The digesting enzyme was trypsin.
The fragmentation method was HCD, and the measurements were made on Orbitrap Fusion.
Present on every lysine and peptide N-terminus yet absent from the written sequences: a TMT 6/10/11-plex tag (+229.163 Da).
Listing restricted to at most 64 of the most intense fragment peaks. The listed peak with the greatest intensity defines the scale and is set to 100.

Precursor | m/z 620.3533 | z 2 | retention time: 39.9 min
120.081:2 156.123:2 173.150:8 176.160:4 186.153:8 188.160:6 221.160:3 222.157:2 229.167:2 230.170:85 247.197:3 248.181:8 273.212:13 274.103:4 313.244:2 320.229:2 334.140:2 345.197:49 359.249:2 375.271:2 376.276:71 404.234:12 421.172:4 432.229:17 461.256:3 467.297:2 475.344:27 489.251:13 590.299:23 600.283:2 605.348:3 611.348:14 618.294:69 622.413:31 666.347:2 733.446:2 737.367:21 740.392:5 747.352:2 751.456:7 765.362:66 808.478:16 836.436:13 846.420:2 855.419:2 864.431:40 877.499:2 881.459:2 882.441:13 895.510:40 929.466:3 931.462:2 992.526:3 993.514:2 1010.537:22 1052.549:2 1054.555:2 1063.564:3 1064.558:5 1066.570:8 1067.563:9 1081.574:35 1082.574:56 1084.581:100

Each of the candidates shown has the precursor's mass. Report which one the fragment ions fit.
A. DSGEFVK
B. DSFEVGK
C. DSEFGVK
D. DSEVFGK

Choice A (DSGEFVK). Count of matched b and y ions: 12 for A, 6 for B, 8 for C and 6 for D.

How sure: 99%
Ion assignments:
| m/z | ion |
|---|---|
| 120.081 | immonium F |
| 230.170 | whole tag |
| 274.103 | internal SGE |
| 334.140 | internal GEF |
| 345.197 | b1 |
| 359.249 | y1-NH3 |
| 376.276 | y1 |
| 404.234 | a2 |
| 421.172 | internal SGEF |
| 432.229 | b2 |
| 461.256 | a3 |
| 475.344 | y2 |
| 489.251 | b3 |
| 590.299 | a4 |
| 600.283 | b4-H2O |
| 611.348 | prec-H2O^2+ |
| 618.294 | b4 |
| 622.413 | y3 |
| 733.446 | y4-H2O |
| 737.367 | a5 |
| 747.352 | b5-H2O |
| 751.456 | y4 |
| 765.362 | b5 |
| 808.478 | y5 |
| 836.436 | a6 |
| 846.420 | b6-H2O |
| 864.431 | b6 |
| 877.499 | y6-H2O |
| 895.510 | y6 |